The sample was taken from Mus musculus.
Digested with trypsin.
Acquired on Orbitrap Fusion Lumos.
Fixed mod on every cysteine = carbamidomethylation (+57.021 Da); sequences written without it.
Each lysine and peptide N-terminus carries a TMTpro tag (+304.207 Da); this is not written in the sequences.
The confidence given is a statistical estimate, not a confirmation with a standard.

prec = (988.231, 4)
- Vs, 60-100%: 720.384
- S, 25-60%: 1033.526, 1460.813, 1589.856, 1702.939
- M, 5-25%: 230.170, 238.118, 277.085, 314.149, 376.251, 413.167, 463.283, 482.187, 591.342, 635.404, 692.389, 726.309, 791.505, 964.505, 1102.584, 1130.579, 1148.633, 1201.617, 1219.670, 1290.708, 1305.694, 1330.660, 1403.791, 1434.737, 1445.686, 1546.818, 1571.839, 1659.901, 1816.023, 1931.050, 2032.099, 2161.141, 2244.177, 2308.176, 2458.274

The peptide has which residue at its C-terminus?
Lysine (K)

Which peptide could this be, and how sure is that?
ASQEPFS[+79.9663]PAEDVM[+15.9949]ETDLLEGLAANQDRPSK, probability 99%

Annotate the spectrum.
mz,ion
635.40,y3
791.51,y4
1148.63,y7
1219.67,y8
1290.71,y9
1403.79,y10
1460.81,y11
1589.86,y12
1702.94,y13
1816.02,y14
1931.05,y15
2032.10,y16
2161.14,y17
2308.18,y18
376.25,b1
463.28,b2
591.34,b3
720.38,b4
964.51,b6
1571.84,y12-H2O
2244.18,y18-CH4SO
2458.27,y20-CH4SO
1033.53,b7-H3PO4
1130.58,b8-H3PO4
1201.62,b9-H3PO4
1330.66,b10-H3PO4
1445.69,b11-H3PO4
692.39,a4
277.09,M[+15.9949]E internal
413.17,PAED internal

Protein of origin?
TP53-binding protein 1 (Tp53bp1, P70399), residues 1109 to 1138; number of other genes with the same peptide: 1.

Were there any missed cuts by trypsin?
The peptide contains none.

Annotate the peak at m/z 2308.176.
The ion y18 gives the peak at m/z 2308.176; it corresponds to the last 18 residues (METDLLEGLAANQDRPSK), charge 1+.

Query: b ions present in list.
b1, b2, b3, b4 and b6.